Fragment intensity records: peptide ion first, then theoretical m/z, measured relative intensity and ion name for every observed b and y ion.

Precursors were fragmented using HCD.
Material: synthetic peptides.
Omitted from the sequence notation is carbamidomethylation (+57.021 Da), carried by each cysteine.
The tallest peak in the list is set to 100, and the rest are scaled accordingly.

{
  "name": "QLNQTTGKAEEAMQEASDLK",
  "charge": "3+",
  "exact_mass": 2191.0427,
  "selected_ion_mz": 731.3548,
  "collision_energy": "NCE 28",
  "MZ": [725.348,975.957,921.435,260.197,790.394,662.336,854.907,992.472,533.293,242.150,804.383,356.193,147.113,462.256,1121.514,753.859,918.936,461.221,1250.557,375.224,1032.499,1321.594,484.251,536.275,600.796,636.315],
  "i": [100,50,28,26,26,25,20,18,16,15,15,11,10,10,10,9,7,6,6,5,5,5,2,2,2,2],
  "annotation": ["y13²⁺","y18²⁺","y8","y2","y7","y6","y16²⁺","y9","y5","b2","y15²⁺","b3","y1","y4","y10","y14²⁺","y17²⁺","y8²⁺","y11","y3","y19²⁺","y12","b4","b10²⁺","b11²⁺","b12²⁺"]
}

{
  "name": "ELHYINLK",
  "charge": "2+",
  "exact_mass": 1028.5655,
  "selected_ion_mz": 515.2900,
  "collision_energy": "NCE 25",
  "MZ": [394.227,650.387,380.193,450.769,787.446,487.324,147.113,374.240,260.197,543.256,770.383,883.467,243.134,656.340],
  "i": [100,30,15,14,14,12,10,6,4,4,4,4,3,2],
  "annotation": ["y6²⁺","y5","b3","y7²⁺","y6","y4","y1","y3","y2","b4","b6","b7","b2","b5"]
}

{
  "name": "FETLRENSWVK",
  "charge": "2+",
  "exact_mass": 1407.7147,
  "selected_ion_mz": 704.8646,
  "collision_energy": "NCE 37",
  "MZ": [147.113,977.469,1163.548,246.181,277.118,890.437,1262.616,1132.611,378.166,647.351,776.394,566.809,432.261,519.293,918.479,489.238,631.330,633.336,1031.563,1261.654,388.701],
  "i": [100,90,58,44,37,19,17,14,13,13,8,7,6,4,4,3,3,3,3,3,2],
  "annotation": ["y1","b8","b9","y2","b2","b7","b10","y9","b3","b5","b6","y9²⁺","y3","y4","y7","b8²⁺","y10²⁺","y5","y8","y10","b6²⁺"]
}

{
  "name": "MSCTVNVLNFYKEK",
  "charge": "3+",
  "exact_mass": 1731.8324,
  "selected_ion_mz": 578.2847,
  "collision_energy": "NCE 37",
  "MZ": [828.425,941.509,567.314,404.250,1154.620,714.382,1040.578,219.080,276.155,147.113,693.269,792.338,1253.689,379.110,579.227,1354.737,480.158],
  "i": [100,87,64,63,49,43,29,27,27,21,19,17,16,6,6,6,5],
  "annotation": ["y6","y7","y4","y3","y9","y5","y8","b2","y2","y1","b6","b7","y10","b3","b5","y11","b4"]
}

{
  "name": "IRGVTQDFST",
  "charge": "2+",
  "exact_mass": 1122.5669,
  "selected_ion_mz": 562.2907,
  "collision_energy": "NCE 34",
  "MZ": [770.416,917.484,120.066,207.098,385.711,426.282,655.389,1004.516,527.330,502.762,270.192],
  "i": [100,30,26,23,13,12,12,10,9,4,3],
  "annotation": ["b7","b8","y1","y2","b7²⁺","b4","b6","b9","b5","b9²⁺","b2"]
}

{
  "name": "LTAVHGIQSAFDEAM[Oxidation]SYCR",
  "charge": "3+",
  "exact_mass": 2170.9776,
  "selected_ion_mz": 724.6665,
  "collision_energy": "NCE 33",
  "MZ": [585.245,732.280,803.317,1047.387,978.537,692.409,932.360,498.213,820.468,335.150,579.325,1194.455,175.119,907.500,215.139,522.303,1125.605,1240.632,454.253,620.820,366.644,410.737,489.772,402.162,1369.675,1352.525,286.176,290.166,597.731,685.341,1265.493,1440.712],
  "i": [100,71,56,50,44,36,33,31,31,28,25,25,22,20,17,17,16,13,12,10,7,7,7,6,6,3,2,2,2,2,2,2],
  "annotation": ["y4","y5","y6","y8","b10","b7","y7","y3","b8","y2","b6","y9","y1","b9","b2","b5","b11","b12","b9²⁺","b12²⁺","y5²⁺","b8²⁺","b10²⁺","y6²⁺","b13","y11","b3","b6²⁺","y9²⁺","b13²⁺","y10","b14"]
}

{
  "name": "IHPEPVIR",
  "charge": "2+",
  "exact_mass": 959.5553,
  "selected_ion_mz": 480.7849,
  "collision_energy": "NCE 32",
  "MZ": [710.420,251.150,484.324,424.243,175.119,355.713,613.367],
  "i": [100,38,17,8,6,3,2],
  "annotation": ["y6","b2","y4","y7²⁺","y1","y6²⁺","y5"]
}

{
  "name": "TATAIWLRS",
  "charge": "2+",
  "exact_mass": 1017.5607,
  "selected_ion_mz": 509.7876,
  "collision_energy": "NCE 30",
  "MZ": [561.314,846.483,674.398,173.092,745.436,375.235,274.140,345.177,337.703,262.151,917.520,106.050,458.261,281.161,423.745],
  "i": [100,86,71,69,52,20,15,13,10,8,6,4,4,2,2],
  "annotation": ["y4","y7","y5","b2","y6","y3","b3","b4","y5²⁺","y2","y8","y1","b5","y4²⁺","y7²⁺"]
}

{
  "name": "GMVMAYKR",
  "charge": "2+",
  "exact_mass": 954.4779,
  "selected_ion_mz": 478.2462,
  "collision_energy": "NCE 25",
  "MZ": [668.355,384.215,537.314,189.069,288.138,767.423,334.681,466.277,175.119,449.736],
  "i": [100,93,67,53,47,47,33,27,13,13],
  "annotation": ["y5","y6²⁺","y4","b2","b3","y6","y5²⁺","y3","y1","y7²⁺"]
}

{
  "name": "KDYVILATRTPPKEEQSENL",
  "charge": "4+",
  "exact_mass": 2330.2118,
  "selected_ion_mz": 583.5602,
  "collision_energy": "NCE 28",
  "MZ": [734.046,735.046,132.102,696.032,581.335,506.261,619.345,696.704,653.018,530.811,624.007,246.145,244.129,732.429,407.193,629.861,678.388,742.435,871.478,366.718,402.237,800.402,803.466,806.956,935.507,979.023,538.307],
  "i": [100,96,54,53,46,37,35,26,24,20,20,17,13,9,8,8,7,6,5,4,4,4,4,4,4,4,3],
  "annotation": ["b19³⁺","y19³⁺","y1","b18³⁺","b10²⁺","b4","b5","y18³⁺","b17³⁺","b9²⁺","b16³⁺","y2","b2","b6","b3","b11²⁺","b12²⁺","b13²⁺","b15²⁺","b6²⁺","b7²⁺","y14²⁺","b7","b14²⁺","b16²⁺","b17²⁺","b14³⁺"]
}

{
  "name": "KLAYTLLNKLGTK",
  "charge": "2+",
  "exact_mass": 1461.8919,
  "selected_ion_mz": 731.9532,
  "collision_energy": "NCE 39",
  "MZ": [147.113,305.182,418.266,660.404,773.488,546.361,987.620,1221.720,248.160,313.223,242.186,886.572,917.545,1150.683,476.287,690.419,803.503,1334.804,577.334],
  "i": [100,88,82,71,71,65,59,59,47,47,35,35,35,29,18,18,18,12,6],
  "annotation": ["y1","y3","y4","y6","y7","y5","y9","y11","y2","b3","b2","y8","b8","y10","b4","b6","b7","y12","b5"]
}

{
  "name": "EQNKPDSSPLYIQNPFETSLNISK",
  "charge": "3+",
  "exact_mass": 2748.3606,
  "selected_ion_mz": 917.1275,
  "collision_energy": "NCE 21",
  "MZ": [1135.599,807.892,1249.642,630.299,568.303,750.870,1259.590,625.325,686.841,234.145,1377.701,762.436,1096.527,689.354,1372.674,548.767,661.388,461.272,745.896,891.478,1614.776,886.390,1038.547,1490.785,1500.733,827.428,932.496,1258.619,347.229,574.356,994.473,500.246,856.418,1044.997,1125.568,147.113,258.108,492.225,929.952,1202.077,372.151,712.326,1088.513,1145.055,1246.637,1653.848,1302.135],
  "i": [100,59,55,52,51,36,30,27,27,26,25,20,20,19,15,14,13,12,12,12,11,10,9,9,8,7,7,7,6,6,6,5,5,4,4,3,3,3,3,3,2,2,2,2,2,2,1],
  "annotation": ["y10","b14²⁺","y11","b11²⁺","y10²⁺","b13²⁺","b11","y11²⁺","b12²⁺","y2","y12","y7","b10","y12²⁺","b12","b10²⁺","y6","y4","y13²⁺","y8","b14","b8","y9","y13","b13","y14²⁺","y16²⁺","b22²⁺","y3","y5","b17²⁺","b4","b15²⁺","b18²⁺","y20²⁺","y1","b2","b9²⁺","b16²⁺","b21²⁺","b3","b6","b19²⁺","b20²⁺","y22²⁺","y14","b23²⁺"]
}